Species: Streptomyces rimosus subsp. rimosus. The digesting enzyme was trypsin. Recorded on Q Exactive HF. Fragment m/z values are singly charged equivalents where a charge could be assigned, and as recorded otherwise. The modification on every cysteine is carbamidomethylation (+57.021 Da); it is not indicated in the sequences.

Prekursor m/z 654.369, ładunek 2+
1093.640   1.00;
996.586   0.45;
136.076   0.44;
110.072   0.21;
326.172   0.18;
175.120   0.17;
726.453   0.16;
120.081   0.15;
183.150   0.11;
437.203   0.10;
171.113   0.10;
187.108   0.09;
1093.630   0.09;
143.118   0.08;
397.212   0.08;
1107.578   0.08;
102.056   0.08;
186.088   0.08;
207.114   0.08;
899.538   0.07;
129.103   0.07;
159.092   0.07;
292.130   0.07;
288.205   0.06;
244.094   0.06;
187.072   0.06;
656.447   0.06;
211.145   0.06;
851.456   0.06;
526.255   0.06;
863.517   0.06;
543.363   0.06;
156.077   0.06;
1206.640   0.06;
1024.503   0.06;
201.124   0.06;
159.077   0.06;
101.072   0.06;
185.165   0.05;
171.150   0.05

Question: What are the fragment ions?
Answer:
m/z 102.056: E immonium
m/z 175.120: y1
m/z 187.108: a2
m/z 288.205: y2
m/z 543.363: y5
m/z 656.447: y6
m/z 899.538: y8
m/z 996.586: y9
m/z 1093.640: y10

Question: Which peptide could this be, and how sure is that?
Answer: DVPPNELLAAIR
ID confidence: 99%

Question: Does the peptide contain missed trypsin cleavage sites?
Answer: No missed sites.